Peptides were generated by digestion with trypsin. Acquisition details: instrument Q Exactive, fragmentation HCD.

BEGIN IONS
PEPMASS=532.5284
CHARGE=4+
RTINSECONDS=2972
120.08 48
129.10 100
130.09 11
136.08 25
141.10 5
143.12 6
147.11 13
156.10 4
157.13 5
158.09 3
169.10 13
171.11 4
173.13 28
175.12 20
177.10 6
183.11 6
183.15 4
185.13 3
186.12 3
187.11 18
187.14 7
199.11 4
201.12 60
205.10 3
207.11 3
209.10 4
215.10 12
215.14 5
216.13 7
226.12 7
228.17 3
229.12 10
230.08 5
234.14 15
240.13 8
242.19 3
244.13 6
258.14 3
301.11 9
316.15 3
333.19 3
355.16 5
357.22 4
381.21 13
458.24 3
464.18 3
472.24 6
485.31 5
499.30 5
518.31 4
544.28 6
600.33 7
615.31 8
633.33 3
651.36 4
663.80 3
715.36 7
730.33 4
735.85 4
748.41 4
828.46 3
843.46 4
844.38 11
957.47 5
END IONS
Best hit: VDISGVKIDDKINDAYFSK (prob. 99%)
Elemental formula: C95H151N23O32 | Calculated monoisotopic mass: 2126.0895 Da | Precursor error: -2.4 ppm | Matched intensity: 55% | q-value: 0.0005
Peak identities: 147.11 is y1 | 234.14 is y2 | 381.21 is y3 | 544.28 is y4 | 615.31 is y5 | 730.33 is y6 | 844.38 is y7 | 957.47 is y8 | 215.10 is b2 | 472.24 is b5 | 129.10 is y1-H2O | 130.09 is y1-NH3 | 216.13 is y2-H2O | 187.11 is a2 | 226.12 is internal SGV-H2O | 240.13 is internal ISG-H2O | 244.13 is internal SGV | 258.14 is internal ISG | 301.11 is internal NDA | 316.15 is internal DIS | 357.22 is internal KID | 464.18 is internal NDAY | 120.08 is Imm-F | 136.08 is Imm-Y